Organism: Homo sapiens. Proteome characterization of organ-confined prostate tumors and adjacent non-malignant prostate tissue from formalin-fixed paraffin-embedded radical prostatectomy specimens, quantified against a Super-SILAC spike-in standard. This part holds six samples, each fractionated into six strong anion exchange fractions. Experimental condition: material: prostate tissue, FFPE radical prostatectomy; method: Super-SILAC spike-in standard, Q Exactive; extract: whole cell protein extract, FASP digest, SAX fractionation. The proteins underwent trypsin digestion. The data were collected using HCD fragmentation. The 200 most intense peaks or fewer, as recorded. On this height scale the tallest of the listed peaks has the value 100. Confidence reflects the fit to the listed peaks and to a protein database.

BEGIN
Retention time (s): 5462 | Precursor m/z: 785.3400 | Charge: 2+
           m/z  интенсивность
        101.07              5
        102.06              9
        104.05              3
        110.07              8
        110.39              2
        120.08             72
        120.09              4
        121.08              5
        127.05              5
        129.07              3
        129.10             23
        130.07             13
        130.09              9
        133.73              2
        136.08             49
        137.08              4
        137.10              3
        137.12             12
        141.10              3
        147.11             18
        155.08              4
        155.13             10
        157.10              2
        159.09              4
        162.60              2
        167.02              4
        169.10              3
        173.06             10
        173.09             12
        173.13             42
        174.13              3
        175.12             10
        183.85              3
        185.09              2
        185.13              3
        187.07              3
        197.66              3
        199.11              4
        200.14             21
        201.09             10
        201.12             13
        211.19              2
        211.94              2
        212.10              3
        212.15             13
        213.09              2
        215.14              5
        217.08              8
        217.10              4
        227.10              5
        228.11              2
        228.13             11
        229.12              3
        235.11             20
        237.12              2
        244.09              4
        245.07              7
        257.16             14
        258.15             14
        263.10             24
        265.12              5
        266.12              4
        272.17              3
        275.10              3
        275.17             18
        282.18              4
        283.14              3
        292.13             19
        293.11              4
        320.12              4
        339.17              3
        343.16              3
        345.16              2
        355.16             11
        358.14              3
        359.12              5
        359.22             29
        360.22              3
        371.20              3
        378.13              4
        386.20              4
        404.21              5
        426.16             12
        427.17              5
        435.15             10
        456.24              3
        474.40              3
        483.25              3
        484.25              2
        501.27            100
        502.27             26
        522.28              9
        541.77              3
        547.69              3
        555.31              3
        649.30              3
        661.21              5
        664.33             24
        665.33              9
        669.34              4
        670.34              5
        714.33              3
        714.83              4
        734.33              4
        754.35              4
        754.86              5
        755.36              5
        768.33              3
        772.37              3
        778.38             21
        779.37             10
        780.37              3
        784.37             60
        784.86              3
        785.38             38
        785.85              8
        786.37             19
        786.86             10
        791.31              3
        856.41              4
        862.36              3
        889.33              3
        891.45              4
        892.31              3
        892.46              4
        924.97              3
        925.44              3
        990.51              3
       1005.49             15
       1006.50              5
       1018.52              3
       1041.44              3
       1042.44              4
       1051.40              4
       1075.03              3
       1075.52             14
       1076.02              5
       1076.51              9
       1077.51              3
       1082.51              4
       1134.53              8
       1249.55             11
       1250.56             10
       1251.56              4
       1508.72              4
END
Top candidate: GDFDENLNYPEQK via the M+1 peak
Estimated probability: 90%
Mods: none
Chemical formula: C68H97N17O26
Bonds covered: 11 of 12
Protein's organism: Homo sapiens
Residues the ladder does not order: G1-D2
Assigned peaks:
  501.27 y4
  120.08 immonium F
  136.08 immonium Y
  502.27 y4 isotope
  263.10 int. DF
  664.33 y5
  129.10 y1-H2O
  200.14 int. NL-CO
  778.38 y6
  235.11 int. DF-CO
  292.13 a3
  275.17 y2
  147.11 y1
  1005.49 y8
  258.15 y2-NH3
  257.16 y2-H2O
  228.13 int. NL
  355.16 int. PEQ
  1249.55 y10
  1250.56 y10 isotope
  435.15 b4
  173.06 b2
  102.06 immonium E
  665.33 y5 isotope
  130.09 y1-NH3
  1134.53 y9
  217.08 int. DE-CO
  245.07 int. DE
  121.08 immonium F isotope
  1006.50 y8 isotope
  101.07 immonium Q
  359.12 int. DEN
  661.21 b6-NH3
  227.10 int. PE
  404.21 y3
  244.09 int. EN
  891.45 y7
  137.08 immonium Y isotope
  1251.56 y10 2nd isotope
  378.13 int. DFD
  1051.40 b9-NH3
  386.20 y3-H2O
  320.12 b3
  199.11 int. PE-CO
  791.31 b7
  483.25 y4-H2O
  484.25 y4-NH3